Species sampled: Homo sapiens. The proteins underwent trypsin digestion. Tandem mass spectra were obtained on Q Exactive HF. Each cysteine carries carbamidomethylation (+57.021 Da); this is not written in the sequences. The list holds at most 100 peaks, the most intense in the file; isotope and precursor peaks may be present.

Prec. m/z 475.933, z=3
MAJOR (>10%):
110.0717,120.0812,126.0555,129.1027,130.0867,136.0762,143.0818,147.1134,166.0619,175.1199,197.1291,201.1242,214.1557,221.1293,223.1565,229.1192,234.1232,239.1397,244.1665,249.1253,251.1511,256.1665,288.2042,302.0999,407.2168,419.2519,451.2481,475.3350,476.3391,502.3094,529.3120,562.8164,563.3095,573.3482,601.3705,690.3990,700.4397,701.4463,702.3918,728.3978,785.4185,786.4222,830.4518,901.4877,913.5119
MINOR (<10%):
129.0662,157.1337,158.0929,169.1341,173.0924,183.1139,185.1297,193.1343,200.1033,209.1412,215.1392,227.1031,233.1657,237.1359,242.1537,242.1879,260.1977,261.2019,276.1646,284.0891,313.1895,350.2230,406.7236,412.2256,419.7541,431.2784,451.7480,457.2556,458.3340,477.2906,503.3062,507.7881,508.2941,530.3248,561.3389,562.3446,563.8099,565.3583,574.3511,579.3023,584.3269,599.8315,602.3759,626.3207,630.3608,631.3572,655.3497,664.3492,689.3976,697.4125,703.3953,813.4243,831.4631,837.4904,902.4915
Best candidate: (ac)-QLQLAQEAAQKR, medium, 80%
Observed mass: 1424.777 Da
Explained peaks:
143.0818 → a1
158.0929 → y1-NH3
175.1199 → y1
256.1665 → a2
313.1895 → internal QLA
406.7236 → y7-H2O++
407.2168 → y7-NH3++
412.2256 → b3
431.2784 → y3
451.2481 → y8++
451.7480 → y8++ isotope
502.3094 → y4
507.7881 → y9++
508.2941 → y9++ isotope
562.8164 → y10-H2O++
563.3095 → y10-NH3++
563.8099 → y10-NH3++ isotope
573.3482 → y5
574.3511 → y5 isotope
702.3918 → y6
703.3953 → y6 isotope
813.4243 → y7-NH3
830.4518 → y7
901.4877 → y8
902.4915 → y8 isotope